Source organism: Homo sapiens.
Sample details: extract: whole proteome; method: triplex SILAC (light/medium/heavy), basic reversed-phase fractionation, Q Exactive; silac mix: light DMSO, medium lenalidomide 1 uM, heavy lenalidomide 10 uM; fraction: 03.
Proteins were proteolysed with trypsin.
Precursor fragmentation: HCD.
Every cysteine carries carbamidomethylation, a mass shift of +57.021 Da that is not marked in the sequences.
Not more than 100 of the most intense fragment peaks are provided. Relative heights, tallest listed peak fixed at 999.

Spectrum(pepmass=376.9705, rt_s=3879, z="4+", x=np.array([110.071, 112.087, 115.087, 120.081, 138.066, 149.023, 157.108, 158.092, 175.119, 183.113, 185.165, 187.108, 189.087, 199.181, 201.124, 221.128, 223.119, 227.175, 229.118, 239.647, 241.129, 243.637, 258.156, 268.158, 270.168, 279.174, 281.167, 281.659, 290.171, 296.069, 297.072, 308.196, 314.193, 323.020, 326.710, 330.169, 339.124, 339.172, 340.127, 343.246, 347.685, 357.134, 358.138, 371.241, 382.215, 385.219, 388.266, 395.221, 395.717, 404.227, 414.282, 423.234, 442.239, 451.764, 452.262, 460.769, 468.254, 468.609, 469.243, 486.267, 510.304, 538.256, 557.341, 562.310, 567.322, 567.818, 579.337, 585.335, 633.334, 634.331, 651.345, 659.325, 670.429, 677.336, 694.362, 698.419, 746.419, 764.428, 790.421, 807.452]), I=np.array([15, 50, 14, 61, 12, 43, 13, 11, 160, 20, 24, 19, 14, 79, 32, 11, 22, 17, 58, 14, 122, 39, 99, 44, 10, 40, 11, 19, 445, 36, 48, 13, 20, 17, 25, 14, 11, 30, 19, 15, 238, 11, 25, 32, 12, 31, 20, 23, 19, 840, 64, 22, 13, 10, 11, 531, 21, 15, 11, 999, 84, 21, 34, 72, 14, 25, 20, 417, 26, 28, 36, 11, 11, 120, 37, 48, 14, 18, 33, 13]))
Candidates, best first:
  TRIDVLLDTFRR, near certain
Calculated monoisotopic mass: 1503.8522 Da; Mass error: +0.5 ppm; Source protein: Activating signal cointegrator 1 complex subunit 1 (ASCC1, Q8N9N2); Location: 146-157
Matched peaks: 175.119 is y1 | 239.647 is y3^2+ | 579.337 is y4 | 290.171 is y4^2+ | 694.362 is y5 | 347.685 is y5^2+ | 807.452 is y6 | 404.227 is y6^2+ | 460.769 is y7^2+ | 510.304 is y8^2+ | 567.818 is y9^2+ | 468.609 is y11^3+ | 258.156 is b2 | 371.241 is b3 | 486.267 is b4 | 243.637 is b4^2+ | 585.335 is b5 | 698.419 is b6 | 157.108 is y1-H2O | 158.092 is y1-NH3 | 314.193 is y2-NH3 | 562.310 is y4-NH3 | 281.167 is y4-H2O^2+ | 281.659 is y4-NH3^2+ | 677.336 is y5-NH3 | 339.172 is y5-NH3^2+ | 790.421 is y6-NH3 | 395.221 is y6-H2O^2+ | 395.717 is y6-NH3^2+ | 451.764 is y7-H2O^2+ | 241.129 is b2-NH3 | 468.254 is b4-H2O | 469.243 is b4-NH3 | 567.322 is b5-H2O | 343.246 is a3 | 557.341 is a5 | 670.429 is a6 | 199.181 is int LL-CO | 201.124 is int ID-CO | 227.175 is int LL | 229.118 is int ID | 330.169 is int LDT | 385.219 is int RID | 112.087 is immonium R-NH3 | 120.081 is immonium F | 452.262 is y7-H2O^2+ M+1